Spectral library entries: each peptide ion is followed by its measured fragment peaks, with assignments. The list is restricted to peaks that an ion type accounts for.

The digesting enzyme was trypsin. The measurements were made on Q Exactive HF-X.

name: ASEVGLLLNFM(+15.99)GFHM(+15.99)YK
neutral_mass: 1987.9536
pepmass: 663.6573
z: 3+
mz: [102.06,110.07,120.08,129.10,130.09,131.08,136.07,141.07,147.11,159.08,270.11,270.18,284.20,288.12,457.21,594.27,660.30,798.36,881.39,1028.46,1092.46,1142.50,1206.50,1255.59]
int: [479,271,875,760,220,199,999,335,362,236,658,154,287,278,152,110,124,208,188,210,144,268,156,143]
annotation: ["immonium E","immonium H","immonium F","y1-H2O","y1-NH3","a2","immonium Y","b2-H2O","y1","b2","b3-H2O","VGL internal","GLL internal","b3","y3","y4","y10^2","y6","y7-CH4SO","y8-CH4SO","y8","y9-CH4SO","y9","y10-CH4SO"]
Estimated confidence: firm, 99%